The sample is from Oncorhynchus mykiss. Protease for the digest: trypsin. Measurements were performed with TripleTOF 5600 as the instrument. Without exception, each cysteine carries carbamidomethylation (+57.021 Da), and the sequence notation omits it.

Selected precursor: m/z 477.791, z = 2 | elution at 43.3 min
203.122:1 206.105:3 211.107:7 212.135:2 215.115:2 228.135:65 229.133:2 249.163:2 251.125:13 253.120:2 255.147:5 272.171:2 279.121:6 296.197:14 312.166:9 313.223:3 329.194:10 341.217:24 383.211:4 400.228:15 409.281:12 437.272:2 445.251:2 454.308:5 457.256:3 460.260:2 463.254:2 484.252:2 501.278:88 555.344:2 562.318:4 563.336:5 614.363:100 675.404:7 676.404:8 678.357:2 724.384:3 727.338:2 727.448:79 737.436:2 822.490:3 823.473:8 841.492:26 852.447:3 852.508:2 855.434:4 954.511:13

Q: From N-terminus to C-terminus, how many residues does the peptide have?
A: A total of 9 residues.

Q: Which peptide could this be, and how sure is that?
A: {"LNIITAGPR": 0.99}

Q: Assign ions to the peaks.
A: 272.171 (y2), 329.194 (y3), 400.228 (y4), 501.278 (y5), 614.363 (y6), 727.448 (y7), 841.492 (y8), 228.135 (b2), 341.217 (b3), 454.308 (b4), 555.344 (b5), 255.147 (y2-NH3), 312.166 (y3-NH3), 383.211 (y4-NH3), 484.252 (y5-NH3), 823.473 (y8-H2O), 211.107 (b2-NH3), 437.272 (b4-NH3), 313.223 (a3)

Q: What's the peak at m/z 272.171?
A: At m/z 272.171 the ion is y2, which denotes the last 2 residues (PR), charge 1+.